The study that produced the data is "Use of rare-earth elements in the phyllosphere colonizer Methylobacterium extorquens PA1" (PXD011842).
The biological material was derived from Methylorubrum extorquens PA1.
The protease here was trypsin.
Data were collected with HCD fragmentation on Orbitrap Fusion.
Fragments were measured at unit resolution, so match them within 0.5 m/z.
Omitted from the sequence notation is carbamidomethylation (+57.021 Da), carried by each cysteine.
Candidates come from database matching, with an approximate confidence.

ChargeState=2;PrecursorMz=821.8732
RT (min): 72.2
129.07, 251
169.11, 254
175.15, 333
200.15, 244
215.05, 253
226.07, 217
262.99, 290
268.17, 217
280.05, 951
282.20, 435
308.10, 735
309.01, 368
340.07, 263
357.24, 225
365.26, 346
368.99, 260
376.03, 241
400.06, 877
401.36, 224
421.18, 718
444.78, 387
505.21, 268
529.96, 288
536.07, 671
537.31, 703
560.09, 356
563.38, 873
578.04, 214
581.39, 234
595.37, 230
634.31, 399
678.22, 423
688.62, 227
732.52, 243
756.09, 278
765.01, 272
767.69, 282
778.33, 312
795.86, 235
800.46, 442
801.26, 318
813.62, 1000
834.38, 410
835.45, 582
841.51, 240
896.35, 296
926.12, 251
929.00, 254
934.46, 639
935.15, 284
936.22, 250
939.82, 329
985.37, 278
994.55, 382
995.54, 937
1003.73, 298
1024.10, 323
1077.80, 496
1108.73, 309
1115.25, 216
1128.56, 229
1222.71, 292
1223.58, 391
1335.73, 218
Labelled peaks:
- y1 +R, 175.15
- y3 +PQ, 400.06
- y4 +Y, 563.38
- y5 +D, 678.22
- y7 +GV, 834.38
- y8 +C, 994.55
- y10 +DI, 1222.71
- y11 +I, 1335.73
- b2 +CF, 308.10
- b3 +I, 421.18
- b4 +D, 536.07
- a2, 280.05
Peptide: CFIDICGVDYPQR
Estimated confidence: very strong
PTMs: only the fixed ones
Formula: C71H107N19O22S2
Monoisotopic mass: 1641.7279 Da
Cleavages seen: 9 of 12
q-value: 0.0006
Organism: Methylorubrum extorquens
Order not fixed by the main ion series: C1-F2, G7-V8, P11-Q12